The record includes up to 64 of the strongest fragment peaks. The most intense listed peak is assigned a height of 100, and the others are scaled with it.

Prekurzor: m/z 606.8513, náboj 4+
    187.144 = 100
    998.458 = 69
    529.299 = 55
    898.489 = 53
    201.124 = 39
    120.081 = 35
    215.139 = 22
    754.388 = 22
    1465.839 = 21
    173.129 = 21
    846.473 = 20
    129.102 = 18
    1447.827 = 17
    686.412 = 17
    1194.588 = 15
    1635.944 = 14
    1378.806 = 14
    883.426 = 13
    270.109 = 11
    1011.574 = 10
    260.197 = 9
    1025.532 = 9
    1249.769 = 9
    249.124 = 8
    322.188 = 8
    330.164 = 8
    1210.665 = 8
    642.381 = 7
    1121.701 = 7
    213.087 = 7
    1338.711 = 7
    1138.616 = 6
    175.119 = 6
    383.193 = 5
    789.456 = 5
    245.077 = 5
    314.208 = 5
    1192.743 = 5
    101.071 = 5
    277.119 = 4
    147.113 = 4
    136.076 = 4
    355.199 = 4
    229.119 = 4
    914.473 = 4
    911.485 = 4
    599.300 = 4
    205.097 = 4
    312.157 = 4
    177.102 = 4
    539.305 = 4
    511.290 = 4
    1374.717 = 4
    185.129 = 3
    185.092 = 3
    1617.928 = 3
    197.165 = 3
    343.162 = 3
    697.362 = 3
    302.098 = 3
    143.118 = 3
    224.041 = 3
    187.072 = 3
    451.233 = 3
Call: KIILTRPAVEAGESLGFLPGDLK (prob. 99%)
Mods: none | Chemical formula: C111H186N28O32 | Monoisotopic mass: 2423.3788 Da | Share of listed intensity explained: 34% | Backbone bonds with an ion: 11 of 22 | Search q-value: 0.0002 | Neutral mass: 2423.376 Da | Order taken from the database: K1-E10, P19-D21
Peak annotations:
    187.144 = 100 none
    998.458 = 69 none
    529.299 = 55 y5
    898.489 = 53 none
    201.124 = 39 none
    120.081 = 35 imm F
    215.139 = 22 none
    754.388 = 22 none
    1465.839 = 21 b14
    173.129 = 21 none
    846.473 = 20 y8
    129.102 = 18 y1-H2O
    1447.827 = 17 b14-H2O
    686.412 = 17 none
    1194.588 = 15 none
    1635.944 = 14 b16
    1378.806 = 14 b13
    883.426 = 13 none
    270.109 = 11 internal PGD
    1011.574 = 10 none
    260.197 = 9 y2
    1025.532 = 9 none
    1249.769 = 9 b12
    249.124 = 8 none
    322.188 = 8 none
    330.164 = 8 internal ESL
    1210.665 = 8 none
    642.381 = 7 y6
    1121.701 = 7 b10
    213.087 = 7 none
    1338.711 = 7 none
    1138.616 = 6 none
    175.119 = 6 none
    383.193 = 5 internal LPGD
    789.456 = 5 y7
    245.077 = 5 none
    314.208 = 5 none
    1192.743 = 5 b11
    101.071 = 5 none
    277.119 = 4 none
    147.113 = 4 y1
    136.076 = 4 none
    355.199 = 4 none
    229.119 = 4 none
    914.473 = 4 none
    911.485 = 4 none
    599.300 = 4 none
    205.097 = 4 none
    312.157 = 4 internal ESL-H2O
    177.102 = 4 none
    539.305 = 4 none
    511.290 = 4 y5-H2O
    1374.717 = 4 none
    185.129 = 3 none
    185.092 = 3 none
    1617.928 = 3 b16-H2O
    197.165 = 3 none
    343.162 = 3 none
    697.362 = 3 none
    302.098 = 3 none
    143.118 = 3 none
    224.041 = 3 none
    187.072 = 3 none
    451.233 = 3 none

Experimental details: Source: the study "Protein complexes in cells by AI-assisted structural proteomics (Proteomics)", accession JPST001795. organism=Bacillus subtilis subsp. subtilis str. 168. The sample: strain: 168. The proteins underwent trypsin digestion. Source instrument: Q Exactive.